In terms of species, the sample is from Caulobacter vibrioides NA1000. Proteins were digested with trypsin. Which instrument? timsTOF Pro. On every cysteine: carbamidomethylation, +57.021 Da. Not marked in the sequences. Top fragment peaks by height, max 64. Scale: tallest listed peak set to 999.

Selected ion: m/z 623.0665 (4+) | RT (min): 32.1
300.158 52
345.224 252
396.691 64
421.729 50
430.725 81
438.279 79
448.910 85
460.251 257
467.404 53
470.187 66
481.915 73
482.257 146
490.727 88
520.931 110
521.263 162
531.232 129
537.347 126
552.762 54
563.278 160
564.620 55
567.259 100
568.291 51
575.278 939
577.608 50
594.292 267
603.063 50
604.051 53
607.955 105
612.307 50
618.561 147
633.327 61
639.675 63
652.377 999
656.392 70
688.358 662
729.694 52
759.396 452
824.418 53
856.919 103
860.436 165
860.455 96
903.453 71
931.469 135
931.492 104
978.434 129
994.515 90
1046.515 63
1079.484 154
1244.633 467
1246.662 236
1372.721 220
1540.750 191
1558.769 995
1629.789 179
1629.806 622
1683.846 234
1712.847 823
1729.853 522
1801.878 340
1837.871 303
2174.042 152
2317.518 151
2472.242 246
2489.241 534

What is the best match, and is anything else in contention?
RLPAVDPSRDHQADATALDDLGR 99%

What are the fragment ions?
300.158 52 unknown
345.224 252 y3
396.691 64 unknown
421.729 50 y8-H2O++
430.725 81 y8++
438.279 79 b4
448.910 85 unknown
460.251 257 y4
467.404 53 unknown
470.187 66 unknown
481.915 73 b13+++
482.257 146 unknown
490.727 88 unknown
520.931 110 unknown
521.263 162 unknown
531.232 129 unknown
537.347 126 b5
552.762 54 unknown
563.278 160 unknown
564.620 55 unknown
567.259 100 unknown
568.291 51 unknown
575.278 939 y5
577.608 50 unknown
594.292 267 unknown
603.063 50 unknown
604.051 53 unknown
607.955 105 unknown
612.307 50 unknown
618.561 147 parent-H2O++++
633.327 61 unknown
639.675 63 unknown
652.377 999 b6
656.392 70 unknown
688.358 662 y6
729.694 52 unknown
759.396 452 y7
824.418 53 unknown
856.919 103 b16-H2O++
860.436 165 unknown
860.455 96 y8
903.453 71 unknown
931.469 135 unknown
931.492 104 y9
978.434 129 unknown
994.515 90 unknown
1046.515 63 y10
1079.484 154 unknown
1244.633 467 b11
1246.662 236 unknown
1372.721 220 b12
1540.750 191 b14-H2O
1558.769 995 b14
1629.789 179 unknown
1629.806 622 b15
1683.846 234 unknown
1712.847 823 b16-H2O
1729.853 522 unknown
1801.878 340 b17
1837.871 303 y17
2174.042 152 unknown
2317.518 151 unknown
2472.242 246 unknown
2489.241 534 parent

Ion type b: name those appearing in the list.
b4, b5, b6, b11, b12, b13, b14, b15 and b17.

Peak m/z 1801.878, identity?
The peak at m/z 1801.878 belongs to b17, i.e. the first 17 residues (RLPAVDPSRDHQADATA), charge 1+.

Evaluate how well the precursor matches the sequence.
The calculated value is m/z 623.0677, and the resulting error is -2.0 ppm.

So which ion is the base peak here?
For m/z 652.377, the assignment is b6: the first 6 residues (RLPAVD), charge 1+.